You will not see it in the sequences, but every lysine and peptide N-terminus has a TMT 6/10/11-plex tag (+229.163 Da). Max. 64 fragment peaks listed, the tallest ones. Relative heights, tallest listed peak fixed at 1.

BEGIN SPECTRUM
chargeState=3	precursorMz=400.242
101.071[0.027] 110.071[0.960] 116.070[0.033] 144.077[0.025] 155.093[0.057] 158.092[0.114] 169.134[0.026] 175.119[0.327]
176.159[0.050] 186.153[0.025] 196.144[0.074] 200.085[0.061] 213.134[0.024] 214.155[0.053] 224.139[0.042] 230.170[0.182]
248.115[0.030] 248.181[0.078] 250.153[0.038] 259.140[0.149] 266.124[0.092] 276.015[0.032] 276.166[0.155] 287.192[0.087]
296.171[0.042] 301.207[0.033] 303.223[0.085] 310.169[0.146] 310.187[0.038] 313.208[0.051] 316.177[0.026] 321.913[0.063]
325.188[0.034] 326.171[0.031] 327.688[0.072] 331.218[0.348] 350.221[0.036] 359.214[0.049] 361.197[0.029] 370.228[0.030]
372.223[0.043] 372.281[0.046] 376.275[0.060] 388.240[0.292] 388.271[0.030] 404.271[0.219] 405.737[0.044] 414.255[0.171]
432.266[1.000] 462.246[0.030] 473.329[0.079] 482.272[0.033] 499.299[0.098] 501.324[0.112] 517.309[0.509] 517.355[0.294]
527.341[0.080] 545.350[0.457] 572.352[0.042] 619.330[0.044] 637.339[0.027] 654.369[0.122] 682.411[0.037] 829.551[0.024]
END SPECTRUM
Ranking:
#1 TTIHQLTR, probability 99%
Matched intensity: 73% | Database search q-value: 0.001 | Protein match: Desmoplakin (DSP, A0A8I3P212) | Location: 1378-1385 | Measured neutral mass: 1197.704 Da | Residues whose order the peaks leave open: none
Identified fragments: 175.12 [y1] | 276.17 [y2] | 517.31 [y4] | 654.37 [y5] | 327.69 [y5++] | 331.22 [b1] | 432.27 [b2] | 545.35 [b3] | 682.41 [b4] | 405.74 [b5++] | 158.09 [y1-NH3] | 259.14 [y2-NH3] | 372.22 [y3-NH3] | 499.30 [y4-H2O] | 250.15 [y4-H2O++] | 637.34 [y5-NH3] | 414.26 [b2-H2O] | 527.34 [b3-H2O] | 303.22 [a1] | 404.27 [a2] | 517.36 [a3] | 266.12 [internal HQ] | 101.07 [Q immonium] | 110.07 [H immonium] | 230.17 [whole tag]

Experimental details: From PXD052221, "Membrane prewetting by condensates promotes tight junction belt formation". Origin (species): Canis lupus familiaris. Sample details: strain: MDCK-II. The proteins were cleaved with trypsin. The instrument used was Orbitrap Fusion Lumos.